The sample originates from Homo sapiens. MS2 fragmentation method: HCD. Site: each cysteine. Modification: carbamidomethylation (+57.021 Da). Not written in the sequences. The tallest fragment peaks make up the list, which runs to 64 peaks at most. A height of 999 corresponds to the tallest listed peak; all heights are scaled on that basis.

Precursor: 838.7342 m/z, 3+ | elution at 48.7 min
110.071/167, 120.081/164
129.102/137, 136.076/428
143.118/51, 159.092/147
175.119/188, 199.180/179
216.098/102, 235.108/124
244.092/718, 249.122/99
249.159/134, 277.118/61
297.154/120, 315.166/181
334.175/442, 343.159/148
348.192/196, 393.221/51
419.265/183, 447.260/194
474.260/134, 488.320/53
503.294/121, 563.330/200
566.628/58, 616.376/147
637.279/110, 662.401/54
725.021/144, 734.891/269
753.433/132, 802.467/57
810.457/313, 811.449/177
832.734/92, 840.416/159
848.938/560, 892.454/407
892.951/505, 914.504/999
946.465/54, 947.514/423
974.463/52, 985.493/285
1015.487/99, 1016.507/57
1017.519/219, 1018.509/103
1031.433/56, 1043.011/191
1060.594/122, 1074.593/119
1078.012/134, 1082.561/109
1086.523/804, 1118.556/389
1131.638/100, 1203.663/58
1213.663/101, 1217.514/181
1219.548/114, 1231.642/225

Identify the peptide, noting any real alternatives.
1. GDAVSDWSPMHEAAIHGHQLSLR, 99%

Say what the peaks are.
1086.523 → y19^2
244.092 → b3
848.938 → y15^2
892.951 → y16^2 M+1
947.514 → y8
892.454 → y16^2
810.457 → y7
985.493 → y17^2
734.891 → y13^2
1043.011 → y18^2
175.119 → y1
315.166 → a4
110.071 → H immonium
840.416 → y15-NH3^2
343.159 → b4
159.092 → W immonium
616.376 → y5
474.260 → y8^2
1078.012 → y19-NH3^2
753.433 → y6
1060.594 → y9
637.279 → PMHEAA internal
216.098 → a3
1131.638 → y10
832.734 → parent-H2O^3
488.320 → y4
393.221 → AAIH internal